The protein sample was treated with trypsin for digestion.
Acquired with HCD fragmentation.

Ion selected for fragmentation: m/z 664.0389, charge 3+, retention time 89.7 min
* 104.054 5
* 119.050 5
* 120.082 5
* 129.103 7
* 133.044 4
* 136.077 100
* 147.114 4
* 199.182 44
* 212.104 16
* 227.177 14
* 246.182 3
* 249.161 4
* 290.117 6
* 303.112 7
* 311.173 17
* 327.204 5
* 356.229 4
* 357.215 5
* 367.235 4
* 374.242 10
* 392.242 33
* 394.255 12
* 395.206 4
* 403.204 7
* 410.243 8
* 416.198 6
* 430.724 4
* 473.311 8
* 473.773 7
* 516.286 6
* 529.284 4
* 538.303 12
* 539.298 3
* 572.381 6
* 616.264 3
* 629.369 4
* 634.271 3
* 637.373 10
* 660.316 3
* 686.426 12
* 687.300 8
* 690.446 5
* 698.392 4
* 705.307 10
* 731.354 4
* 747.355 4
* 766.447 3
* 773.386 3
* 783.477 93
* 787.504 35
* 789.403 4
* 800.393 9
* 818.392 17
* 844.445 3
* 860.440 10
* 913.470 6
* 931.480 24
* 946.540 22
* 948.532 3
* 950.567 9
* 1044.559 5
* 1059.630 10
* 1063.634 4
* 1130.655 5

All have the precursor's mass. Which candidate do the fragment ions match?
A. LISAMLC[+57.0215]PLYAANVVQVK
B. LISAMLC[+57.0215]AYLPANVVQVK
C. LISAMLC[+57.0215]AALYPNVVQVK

Answer: C

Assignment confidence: firm, 99%
Ion assignments: 104.054 Imm-M, 129.103 y(1)-H2O, 133.044 Imm-C(cam), 136.077 Imm-Y, 147.114 y(1), 199.182 a(2), 212.104 int(PN), 227.177 b(2), 246.182 y(2), 290.117 int(SAM), 303.112 int(C[+57.0215]AA), 311.173 int(PNV), 327.204 int(VVQ), 356.229 y(3)-H2O, 357.215 y(3)-NH3, 367.235 b(4)-H2O, 374.242 y(3), 392.242 y(7)++, 403.204 int(ISAM), 410.243 int(PNVV), 416.198 int(LC[+57.0215]AA), 473.311 y(4), 473.773 y(8)++, 516.286 b(5), 538.303 int(PNVVQ), 572.381 y(5), 629.369 b(6), 637.373 int(PNVVQV), 686.426 y(6), 766.447 y(7)-NH3, 783.477 y(7), 789.403 b(7), 860.440 b(8), 913.470 b(9)-H2O, 931.480 b(9), 946.540 y(8), 1044.559 b(10), 1059.630 y(9), 1130.655 y(10)